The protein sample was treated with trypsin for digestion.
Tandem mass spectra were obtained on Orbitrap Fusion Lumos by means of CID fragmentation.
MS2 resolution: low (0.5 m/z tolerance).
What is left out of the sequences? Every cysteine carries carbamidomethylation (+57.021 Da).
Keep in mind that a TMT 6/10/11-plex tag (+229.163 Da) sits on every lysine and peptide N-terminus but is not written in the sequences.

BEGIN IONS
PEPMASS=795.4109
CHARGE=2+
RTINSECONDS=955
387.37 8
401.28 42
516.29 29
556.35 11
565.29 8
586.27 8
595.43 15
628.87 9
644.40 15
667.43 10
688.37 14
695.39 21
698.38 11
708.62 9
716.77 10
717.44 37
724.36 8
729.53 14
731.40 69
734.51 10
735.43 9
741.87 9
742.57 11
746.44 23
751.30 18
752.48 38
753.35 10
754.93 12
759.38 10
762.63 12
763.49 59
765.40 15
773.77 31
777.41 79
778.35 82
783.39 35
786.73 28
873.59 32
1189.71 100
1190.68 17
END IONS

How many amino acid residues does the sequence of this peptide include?
Residues: 9.

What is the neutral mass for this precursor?
Evaluating 2 × (m/z − 1.00728) gives 1588.807 Da.

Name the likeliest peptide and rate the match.
EENDKDPER [95%]

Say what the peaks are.
401.28 = y3, 516.29 = y4, 873.59 = y5, 717.44 = b4, 1189.71 = b6, 595.43 = b6^2, 708.62 = b8^2, 786.73 = precursor-18^2, 1190.68 = b6 iso1

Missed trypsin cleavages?
It contains 1, located after K5.

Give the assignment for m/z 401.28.
The identity of the m/z 401.28 peak is y3: the last 3 residues (PER), charge 1+.